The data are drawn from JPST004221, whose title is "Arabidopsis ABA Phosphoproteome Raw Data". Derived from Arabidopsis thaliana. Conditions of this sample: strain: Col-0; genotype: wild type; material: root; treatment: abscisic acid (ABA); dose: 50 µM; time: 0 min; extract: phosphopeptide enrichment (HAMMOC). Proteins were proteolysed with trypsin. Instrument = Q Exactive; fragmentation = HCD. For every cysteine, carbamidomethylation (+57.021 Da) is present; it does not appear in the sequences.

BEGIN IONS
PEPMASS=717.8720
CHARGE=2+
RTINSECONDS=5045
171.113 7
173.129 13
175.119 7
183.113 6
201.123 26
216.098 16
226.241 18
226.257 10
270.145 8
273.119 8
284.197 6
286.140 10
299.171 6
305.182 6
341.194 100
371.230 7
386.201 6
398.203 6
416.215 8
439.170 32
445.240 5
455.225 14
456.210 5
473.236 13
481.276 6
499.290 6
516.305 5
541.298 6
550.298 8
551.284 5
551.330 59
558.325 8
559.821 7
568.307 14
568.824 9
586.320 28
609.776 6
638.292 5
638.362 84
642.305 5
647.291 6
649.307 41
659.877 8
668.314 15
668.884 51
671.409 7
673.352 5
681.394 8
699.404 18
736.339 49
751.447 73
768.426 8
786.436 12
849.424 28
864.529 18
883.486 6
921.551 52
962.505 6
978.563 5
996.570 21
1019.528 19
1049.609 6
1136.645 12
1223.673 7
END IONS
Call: LSSQGLLSPIPS[+79.9663]R (almost certain, 99%)
Modified residues: phosphorylation on S12; Calculated mass: 1433.7279 Da; Intensity explained: 87%; Observed mass: 1433.729 Da; Stretches of unproven order: L1-S2, S3-Q4, P11-S12
Assignments:
171.113 internal-GL
173.129 a2
175.119 y1
183.113 b2-H2O
201.123 b2
216.098 internal-SQ
270.145 b3-H2O
273.119 internal-SQG
284.197 internal-GLL
299.171 internal-QGL
341.194 y3-H3PO4
371.230 internal-GLLS
386.201 internal-SQGL
398.203 b4-H2O
416.215 b4
439.170 y3
445.240 a5
455.225 b5-H2O
456.210 b5-NH3
473.236 b5
551.330 y5-H3PO4
558.325 a6
568.307 b6-H2O
568.824 y11-H3PO4 2+
586.320 b6
638.362 y6-H3PO4
649.307 y5
668.884 parent-H3PO4 2+
671.409 a7
681.394 b7-H2O
699.404 b7
736.339 y6
751.447 y7-H3PO4
768.426 b8-H2O
786.436 b8
849.424 y7
864.529 y8-H3PO4
883.486 b9
921.551 y9-H3PO4
962.505 y8
978.563 b10-H2O
996.570 b10
1019.528 y9
1049.609 y10-H3PO4
1136.645 y11-H3PO4
1223.673 y12-H3PO4